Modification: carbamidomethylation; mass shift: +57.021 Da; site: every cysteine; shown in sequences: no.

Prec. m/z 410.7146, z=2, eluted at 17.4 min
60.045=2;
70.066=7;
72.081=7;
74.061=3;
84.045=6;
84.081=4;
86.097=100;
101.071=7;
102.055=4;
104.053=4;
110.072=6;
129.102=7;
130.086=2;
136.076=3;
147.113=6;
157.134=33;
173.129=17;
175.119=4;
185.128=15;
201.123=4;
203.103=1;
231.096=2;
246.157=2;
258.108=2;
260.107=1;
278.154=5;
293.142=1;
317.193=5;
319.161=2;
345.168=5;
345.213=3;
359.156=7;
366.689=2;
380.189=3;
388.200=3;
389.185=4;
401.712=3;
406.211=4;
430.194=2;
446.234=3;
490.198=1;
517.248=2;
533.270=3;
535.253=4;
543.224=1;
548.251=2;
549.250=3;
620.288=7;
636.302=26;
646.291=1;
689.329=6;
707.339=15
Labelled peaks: 147.113 [y1 +K] | 278.154 [y2 +M] | 406.211 [y3 +Q] | 535.253 [y4 +E] | 636.302 [y5 +T] | 707.339 [y6 +A] | 185.128 [b2 +LA] | 129.102 [y1-H2O] | 130.086 [y1-NH3] | 388.200 [y3-H2O] | 389.185 [y3-NH3] | 517.248 [y4-H2O] | 689.329 [y6-H2O] | 345.168 [y6-H2O++] | 157.134 [a2] | 401.712 [precursor-H2O++] | 203.103 [internal TE-CO] | 231.096 [internal TE] | 258.108 [internal EQ] | 260.107 [internal QM] | 359.156 [internal TEQ] | 430.194 [internal ATEQ] | 490.198 [internal TEQM] | 74.061 [imm. T] | 84.045 [imm. E-H2O] | 84.081 [imm. K-NH3] | 86.097 [imm. L/I] | 101.071 [imm. Q] | 102.055 [imm. E] | 104.053 [imm. M]
Proposed sequence: LATEQMK
Confidence: confident
Next best: none close
Mods: none; Elemental formula: C34H61N9O12S; Theoretical neutral mass: 819.4160 Da; Error: -1.7 ppm; Share of listed intensity explained: 76%; Bond coverage: 6 of 6; Residues the ladder does not order: none

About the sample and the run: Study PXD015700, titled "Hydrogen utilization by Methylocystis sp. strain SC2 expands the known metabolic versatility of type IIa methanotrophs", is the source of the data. In terms of species, the sample is from Methylocystis hydrogenophila. Recorded for this sample: strain: SC2; material: cells. The protease here was trypsin. What were the spectra measured on? Q Exactive.